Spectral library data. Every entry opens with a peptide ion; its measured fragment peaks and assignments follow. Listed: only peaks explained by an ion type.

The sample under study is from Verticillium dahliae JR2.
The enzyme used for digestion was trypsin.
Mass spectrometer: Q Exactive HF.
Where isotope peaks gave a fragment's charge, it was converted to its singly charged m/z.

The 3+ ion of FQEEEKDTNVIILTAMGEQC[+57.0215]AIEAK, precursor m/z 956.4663
199.18|59 int. II-CO
218.15|143 y2
227.18|63 int. II
259.11|34 b2-NH3
276.13|147 b2
329.18|199 y3-H2O
347.19|193 y3
405.18|45 b3
430.19|34 int. DTNV
460.28|124 y4
531.31|67 y5
534.22|40 b4
663.26|57 b5
691.35|155 y6
791.35|43 b6
802.37|60 y7-NH3
819.41|110 y7
948.45|154 y8
987.45|46 y9-H2O
1005.47|801 y9
1104.45|60 b9-NH3
1121.48|330 b9
1136.51|545 y10
1192.55|182 a10
1202.52|194 b10-H2O
1207.55|287 y11
1220.54|999 b10
1305.64|105 a11
1308.59|329 y12
1315.61|90 b11-H2O
1316.60|51 b11-NH3
1333.63|833 b11
1403.66|34 y13-H2O
1421.67|139 y13
1429.69|66 b12-NH3
1446.71|277 b12
1534.77|44 y14
1642.83|91 b14-H2O
Estimated confidence: 99%

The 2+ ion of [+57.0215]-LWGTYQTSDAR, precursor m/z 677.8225
101.07|15 immonium Q
136.08|59 immonium Y
143.12|999 a1
158.09|15 y1-NH3
159.08|15 int. GT
159.09|317 immonium W
175.12|78 y1
244.11|16 int. WG
246.16|443 y2
292.13|18 int. YQ
329.20|589 a2
339.16|11 y6^2+
345.16|21 int. WGT
357.19|100 b2
361.18|18 y3
414.21|70 b3
448.21|41 y4
497.25|41 b4-H2O
515.26|22 b4
532.24|12 y5-NH3
549.26|118 y5
659.31|20 y6-H2O
840.39|182 y7
941.43|150 y8
980.44|76 y9-H2O
981.44|61 y9-NH3
998.45|731 y9
1166.51|49 y10-H2O
1184.53|327 y10
Estimated confidence: 85%

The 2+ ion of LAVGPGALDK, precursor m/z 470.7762
226.12|11 int. PGA
242.15|15 int. GAL
262.14|17 y2
284.20|61 b3
313.22|19 a4
329.18|17 y7^2+
341.22|50 b4
375.22|27 y3
378.72|68 y8^2+
405.73|23 y9-NH3^2+
446.26|16 y4
495.29|20 b6
503.28|21 y5
582.33|13 y6-H2O
600.33|638 y6
639.35|21 y7-H2O
657.36|999 y7
756.43|996 y8
810.44|109 y9-NH3
827.46|335 y9
Estimated confidence: 99%